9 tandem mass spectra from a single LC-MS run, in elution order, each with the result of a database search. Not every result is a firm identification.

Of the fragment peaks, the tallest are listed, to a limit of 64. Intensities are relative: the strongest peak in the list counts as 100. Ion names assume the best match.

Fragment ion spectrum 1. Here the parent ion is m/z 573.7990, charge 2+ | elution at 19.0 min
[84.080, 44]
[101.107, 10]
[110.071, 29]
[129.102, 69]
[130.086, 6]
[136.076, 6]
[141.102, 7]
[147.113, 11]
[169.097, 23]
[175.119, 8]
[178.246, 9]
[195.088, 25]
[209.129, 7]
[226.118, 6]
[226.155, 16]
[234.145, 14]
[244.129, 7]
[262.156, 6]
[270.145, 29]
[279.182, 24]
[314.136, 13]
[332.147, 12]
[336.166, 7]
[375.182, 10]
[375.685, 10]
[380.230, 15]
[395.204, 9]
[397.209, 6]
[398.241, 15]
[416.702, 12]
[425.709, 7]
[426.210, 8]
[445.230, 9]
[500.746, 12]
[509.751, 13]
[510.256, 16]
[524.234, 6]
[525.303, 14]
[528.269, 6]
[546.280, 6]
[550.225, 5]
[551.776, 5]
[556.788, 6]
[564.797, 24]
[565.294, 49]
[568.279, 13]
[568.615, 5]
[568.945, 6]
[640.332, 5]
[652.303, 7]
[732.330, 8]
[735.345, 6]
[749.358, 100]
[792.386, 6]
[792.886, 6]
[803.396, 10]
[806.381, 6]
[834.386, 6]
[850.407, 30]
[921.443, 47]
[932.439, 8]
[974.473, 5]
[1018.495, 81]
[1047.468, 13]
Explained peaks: 175.119 is y1 +R; 652.303 is y5; 749.358 is y6 +P; 375.182 is y6++; 850.407 is y7 +T; 425.709 is y7++; 921.443 is y8 +A; 1018.495 is y9 +P; 509.751 is y9++; 226.155 is b2 +KP; 398.241 is b4 +AT; 732.330 is y6-NH3; 416.702 is y7-H2O++; 500.746 is y9-H2O++; 209.129 is b2-NH3; 279.182 is b3-H2O; 380.230 is b4-H2O; 101.107 is a1; 564.797 is precursor-H2O++; 141.102 is internal PA-CO; 169.097 is internal PA; 270.145 is internal PAT; 84.080 is imm. K-NH3; 136.076 is imm. Y; 510.256 is y9++ isotope
Putative peptide: KPATPGYE[+14.0157]NR (confidence 0.85)

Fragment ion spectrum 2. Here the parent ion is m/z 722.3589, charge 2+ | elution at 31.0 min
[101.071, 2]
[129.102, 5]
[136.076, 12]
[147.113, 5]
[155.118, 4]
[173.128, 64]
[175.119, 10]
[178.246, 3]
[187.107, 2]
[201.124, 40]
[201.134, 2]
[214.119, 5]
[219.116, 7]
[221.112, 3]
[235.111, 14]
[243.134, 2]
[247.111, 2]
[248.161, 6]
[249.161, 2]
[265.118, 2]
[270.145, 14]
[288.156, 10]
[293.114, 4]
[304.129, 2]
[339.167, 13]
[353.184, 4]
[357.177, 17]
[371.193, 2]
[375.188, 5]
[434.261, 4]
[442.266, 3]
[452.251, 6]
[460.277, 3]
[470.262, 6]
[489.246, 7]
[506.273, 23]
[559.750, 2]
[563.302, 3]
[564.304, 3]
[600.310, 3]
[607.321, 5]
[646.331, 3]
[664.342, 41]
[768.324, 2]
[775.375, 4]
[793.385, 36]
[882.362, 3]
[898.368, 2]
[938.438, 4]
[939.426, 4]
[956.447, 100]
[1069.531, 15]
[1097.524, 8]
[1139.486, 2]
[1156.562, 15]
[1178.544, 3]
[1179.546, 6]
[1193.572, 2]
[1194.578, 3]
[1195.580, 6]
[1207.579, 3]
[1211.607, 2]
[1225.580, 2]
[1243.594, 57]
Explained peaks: 175.119 is y1 +R; 506.273 is y4 +PAY; 607.321 is y5 +T; 664.342 is y6 +G; 793.385 is y7 +E; 956.447 is y8 +Y; 1069.531 is y9 +I; 1156.562 is y10 +S; 1243.594 is y11 +S; 201.124 is b2 +TV; 288.156 is b3 +S; 375.188 is b4 +S; 489.246 is y4-NH3; 646.331 is y6-H2O; 775.375 is y7-H2O; 939.426 is y8-NH3; 1225.580 is y11-H2O; 270.145 is b3-H2O; 357.177 is b4-H2O; 470.262 is b5-H2O; 173.128 is a2; 187.107 is internal VS; 265.118 is internal YE-CO; 293.114 is internal YE; 136.076 is imm. Y
Putative peptide: TVSSIYEGTPAYR (confidence 0.99)

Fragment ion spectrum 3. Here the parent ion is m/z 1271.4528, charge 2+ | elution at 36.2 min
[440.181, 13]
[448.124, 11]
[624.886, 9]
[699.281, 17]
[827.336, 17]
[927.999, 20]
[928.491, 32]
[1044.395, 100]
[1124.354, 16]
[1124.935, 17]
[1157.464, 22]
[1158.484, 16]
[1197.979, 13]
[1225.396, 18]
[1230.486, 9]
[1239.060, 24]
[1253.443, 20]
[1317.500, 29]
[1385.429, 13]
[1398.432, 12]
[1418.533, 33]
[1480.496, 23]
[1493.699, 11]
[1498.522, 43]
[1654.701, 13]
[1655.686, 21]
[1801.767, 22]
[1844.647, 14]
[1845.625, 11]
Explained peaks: 440.181 is y4; 699.281 is y6 +C[+57.0215]V; 827.336 is y8 +GA; 1044.395 is y10 +GC[+57.0215]; 1157.464 is y11 +I; 1317.500 is y12 +C[+57.0215]; 1418.533 is y13 +T; 1124.354 is b10; 1225.396 is b11 +T; 1385.429 is b12 +C[+57.0215]; 1498.522 is b13 +I; 1480.496 is b13-H2O
Putative peptide: EDADEAM[+15.9949]DC[+57.0215]ATC[+57.0215]IGC[+57.0215]GAC[+57.0215]VAAC[+47.9847]K (confidence 0.35)

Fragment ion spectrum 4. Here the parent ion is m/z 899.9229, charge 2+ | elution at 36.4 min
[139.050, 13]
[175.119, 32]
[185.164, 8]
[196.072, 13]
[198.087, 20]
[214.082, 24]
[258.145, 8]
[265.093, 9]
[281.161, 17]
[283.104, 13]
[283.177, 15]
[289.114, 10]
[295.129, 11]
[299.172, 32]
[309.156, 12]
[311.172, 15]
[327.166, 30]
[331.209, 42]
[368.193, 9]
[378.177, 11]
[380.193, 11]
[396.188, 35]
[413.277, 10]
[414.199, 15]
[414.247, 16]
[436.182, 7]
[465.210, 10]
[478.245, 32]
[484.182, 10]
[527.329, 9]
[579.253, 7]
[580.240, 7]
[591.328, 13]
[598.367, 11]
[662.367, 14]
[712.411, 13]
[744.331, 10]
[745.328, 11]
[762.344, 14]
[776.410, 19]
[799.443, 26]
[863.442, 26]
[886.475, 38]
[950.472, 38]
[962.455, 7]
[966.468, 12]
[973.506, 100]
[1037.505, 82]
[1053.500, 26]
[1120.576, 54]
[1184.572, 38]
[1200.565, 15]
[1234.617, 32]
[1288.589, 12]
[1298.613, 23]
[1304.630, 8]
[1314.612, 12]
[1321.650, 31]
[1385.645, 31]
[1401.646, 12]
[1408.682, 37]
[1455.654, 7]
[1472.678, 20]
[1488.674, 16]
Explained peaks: 175.119 is y1 +R; 331.209 is y3 +GV; 478.245 is y4 +M[+15.9949]; 591.328 is y5 +I; 662.367 is y6 +A; 776.410 is y7 +N; 863.442 is y8 +S; 950.472 is y9 +S; 1037.505 is y10 +S; 1184.572 is y11 +F; 1298.613 is y12 +N; 1385.645 is y13 +S; 1472.678 is y14 +S; 214.082 is b3 +[+42.0106]-GGG; 327.166 is b4 +L; 414.199 is b5 +S; 762.344 is b8 +SNF; 414.247 is y4-CH4SO; 527.329 is y5-CH4SO; 598.367 is y6-CH4SO; 712.411 is y7-CH4SO; 799.443 is y8-CH4SO; 886.475 is y9-CH4SO; 973.506 is y10-CH4SO; 1120.576 is y11-CH4SO; 1234.617 is y12-CH4SO; 1321.650 is y13-CH4SO; 1408.682 is y14-CH4SO; 1455.654 is y14-NH3; 139.050 is b2-H2O; 196.072 is b3-H2O; 309.156 is b4-H2O; 396.188 is b5-H2O; 744.331 is b8-H2O; 299.172 is a4; 258.145 is internal GLS; 289.114 is internal SSN; 436.182 is internal SSNF
Putative peptide: [+42.0106]-GGGLSSNFSSSNAIM[+15.9949]GVR (confidence 0.40)

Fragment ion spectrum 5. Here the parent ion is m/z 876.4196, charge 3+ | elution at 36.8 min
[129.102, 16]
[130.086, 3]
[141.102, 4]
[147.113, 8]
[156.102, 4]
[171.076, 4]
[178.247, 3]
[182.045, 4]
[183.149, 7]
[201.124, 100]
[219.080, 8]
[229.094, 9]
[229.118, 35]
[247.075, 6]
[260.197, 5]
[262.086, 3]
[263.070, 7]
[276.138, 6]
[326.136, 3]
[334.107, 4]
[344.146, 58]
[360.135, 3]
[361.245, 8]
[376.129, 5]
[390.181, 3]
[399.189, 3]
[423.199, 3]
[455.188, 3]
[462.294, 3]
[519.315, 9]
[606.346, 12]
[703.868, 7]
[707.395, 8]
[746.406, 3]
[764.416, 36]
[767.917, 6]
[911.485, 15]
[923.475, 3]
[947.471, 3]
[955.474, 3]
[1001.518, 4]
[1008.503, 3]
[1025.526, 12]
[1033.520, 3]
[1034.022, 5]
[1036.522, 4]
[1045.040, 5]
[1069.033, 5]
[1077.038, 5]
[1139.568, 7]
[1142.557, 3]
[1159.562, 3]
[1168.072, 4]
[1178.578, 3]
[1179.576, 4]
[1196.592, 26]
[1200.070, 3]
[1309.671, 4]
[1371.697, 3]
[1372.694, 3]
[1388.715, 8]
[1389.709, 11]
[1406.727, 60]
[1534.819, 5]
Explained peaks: none
Putative peptide: no confident match

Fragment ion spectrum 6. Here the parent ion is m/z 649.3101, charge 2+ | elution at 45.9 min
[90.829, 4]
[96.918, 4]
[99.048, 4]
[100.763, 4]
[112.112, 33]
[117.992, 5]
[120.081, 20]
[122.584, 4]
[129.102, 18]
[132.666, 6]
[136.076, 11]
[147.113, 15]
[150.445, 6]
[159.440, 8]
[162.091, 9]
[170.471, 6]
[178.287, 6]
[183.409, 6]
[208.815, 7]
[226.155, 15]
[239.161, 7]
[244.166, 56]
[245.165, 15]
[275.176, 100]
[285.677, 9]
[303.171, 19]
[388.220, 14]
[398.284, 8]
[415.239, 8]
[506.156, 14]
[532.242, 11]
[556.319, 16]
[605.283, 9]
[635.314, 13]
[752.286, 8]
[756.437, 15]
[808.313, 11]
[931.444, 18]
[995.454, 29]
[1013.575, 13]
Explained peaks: 147.113 is y1 +K; 244.166 is y2 +P; 995.454 is y8; 303.171 is b2 +[+26.0157]-YL; 532.242 is b4 +ND; 808.313 is b6 +EM[+15.9949]; 129.102 is y1-H2O; 226.155 is y2-H2O; 162.091 is a1; 275.176 is a2; 506.156 is internal NDEM[+15.9949]; 120.081 is imm. F; 136.076 is imm. Y
Putative peptide: [+26.0157]-YLNDEM[+15.9949]FVPK (confidence 0.85)

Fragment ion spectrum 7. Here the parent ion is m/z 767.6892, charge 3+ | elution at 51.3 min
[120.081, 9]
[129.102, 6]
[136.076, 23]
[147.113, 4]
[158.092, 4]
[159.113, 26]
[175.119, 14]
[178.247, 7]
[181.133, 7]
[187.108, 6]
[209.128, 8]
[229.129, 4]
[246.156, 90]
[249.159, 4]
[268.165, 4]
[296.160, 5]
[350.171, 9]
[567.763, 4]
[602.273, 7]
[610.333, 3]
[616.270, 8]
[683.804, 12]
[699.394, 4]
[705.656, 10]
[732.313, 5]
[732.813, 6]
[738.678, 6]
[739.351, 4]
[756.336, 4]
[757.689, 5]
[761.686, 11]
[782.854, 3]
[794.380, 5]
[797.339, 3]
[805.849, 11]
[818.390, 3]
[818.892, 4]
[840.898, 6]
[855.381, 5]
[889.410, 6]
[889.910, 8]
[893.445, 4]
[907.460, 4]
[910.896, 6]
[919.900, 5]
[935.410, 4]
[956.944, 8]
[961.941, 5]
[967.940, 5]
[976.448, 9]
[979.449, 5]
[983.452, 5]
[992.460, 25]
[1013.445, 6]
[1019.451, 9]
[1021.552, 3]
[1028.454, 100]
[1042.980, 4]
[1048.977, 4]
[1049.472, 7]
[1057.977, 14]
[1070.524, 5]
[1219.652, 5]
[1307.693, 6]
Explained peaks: none
Putative peptide: none found

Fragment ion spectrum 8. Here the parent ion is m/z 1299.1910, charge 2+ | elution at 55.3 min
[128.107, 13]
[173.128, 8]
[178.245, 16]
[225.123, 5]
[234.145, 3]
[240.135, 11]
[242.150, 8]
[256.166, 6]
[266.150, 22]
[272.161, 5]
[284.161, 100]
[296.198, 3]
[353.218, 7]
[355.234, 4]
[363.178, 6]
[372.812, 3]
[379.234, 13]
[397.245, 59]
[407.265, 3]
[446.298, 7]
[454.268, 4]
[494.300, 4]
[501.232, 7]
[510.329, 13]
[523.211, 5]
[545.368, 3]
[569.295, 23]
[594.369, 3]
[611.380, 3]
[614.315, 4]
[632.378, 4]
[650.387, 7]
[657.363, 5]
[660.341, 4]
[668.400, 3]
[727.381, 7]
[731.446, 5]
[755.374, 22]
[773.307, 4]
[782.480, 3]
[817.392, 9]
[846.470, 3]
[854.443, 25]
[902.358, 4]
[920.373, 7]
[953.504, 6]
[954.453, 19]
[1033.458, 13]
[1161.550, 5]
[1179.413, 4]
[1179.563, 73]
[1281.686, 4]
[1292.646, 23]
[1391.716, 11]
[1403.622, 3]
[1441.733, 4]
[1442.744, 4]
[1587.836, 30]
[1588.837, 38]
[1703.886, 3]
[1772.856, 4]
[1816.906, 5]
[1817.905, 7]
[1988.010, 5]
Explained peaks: 407.265 is y3 +FLK; 494.300 is y4 +S; 657.363 is y5 +Y; 817.392 is y6 +C[+57.0215]; 954.453 is y7 +H; 1179.563 is y9 +PQ; 1292.646 is y10 +L; 1391.716 is y11 +V; 1587.836 is y13 +PV; 1816.906 is y15 +ND; 284.161 is b2 +[+42.0106]-LQ; 397.245 is b3 +I; 510.329 is b4 +I; 611.380 is b5 +T; 668.400 is b6 +G; 1161.550 is y9-H2O; 266.150 is b2-H2O; 379.234 is b3-H2O; 650.387 is b6-H2O; 128.107 is a1; 256.166 is a2; 242.150 is internal QI; 272.161 is internal ITG; 296.198 is internal PVV; 355.234 is internal QII; 363.178 is internal PQH; 523.211 is internal PQHC[+57.0215]; 773.307 is internal PQHC[+57.0215]YS; 1588.837 is y13 isotope; 1817.905 is y15 isotope
Putative peptide: [+42.0106]-LQIITGLNDPVVLPQHC[+57.0215]YSFLK (confidence 0.90)

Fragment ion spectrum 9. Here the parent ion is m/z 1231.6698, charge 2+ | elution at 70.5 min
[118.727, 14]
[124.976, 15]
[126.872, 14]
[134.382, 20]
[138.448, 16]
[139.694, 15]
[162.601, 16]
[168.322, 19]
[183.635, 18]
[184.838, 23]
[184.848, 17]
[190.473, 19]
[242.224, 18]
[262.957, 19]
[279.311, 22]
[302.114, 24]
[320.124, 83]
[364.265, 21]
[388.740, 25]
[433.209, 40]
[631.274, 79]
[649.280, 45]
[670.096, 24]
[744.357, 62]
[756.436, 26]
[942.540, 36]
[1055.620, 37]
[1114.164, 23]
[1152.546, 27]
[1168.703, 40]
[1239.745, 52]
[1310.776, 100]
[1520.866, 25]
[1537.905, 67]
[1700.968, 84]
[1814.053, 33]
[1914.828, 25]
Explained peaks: 756.436 is y7; 942.540 is y9 +SV; 1055.620 is y10 +L; 1168.703 is y11 +L; 1239.745 is y12 +A; 1310.776 is y13 +A; 1537.905 is y15 +NL; 1700.968 is y16 +Y; 1814.053 is y17 +I; 320.124 is b2 +[+42.0106]-YN; 433.209 is b3 +I; 649.280 is b5 +DT; 1520.866 is y15-NH3; 302.114 is b2-H2O; 631.274 is b5-H2O; 744.357 is b6-H2O
Putative peptide: [+42.0106]-YNIDTIYNLAALLSVVAEGKPR (confidence 0.90)

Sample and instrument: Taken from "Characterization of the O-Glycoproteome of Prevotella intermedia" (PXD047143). Origin (species): Prevotella intermedia ATCC 25611 = DSM 20706. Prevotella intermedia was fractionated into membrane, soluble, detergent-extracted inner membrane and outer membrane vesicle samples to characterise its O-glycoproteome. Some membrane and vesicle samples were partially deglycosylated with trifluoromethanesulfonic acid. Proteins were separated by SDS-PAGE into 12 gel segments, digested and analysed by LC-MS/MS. The sample: strain: ATCC 25611. The digesting enzyme was trypsin. The measurements were made on Orbitrap Fusion Lumos.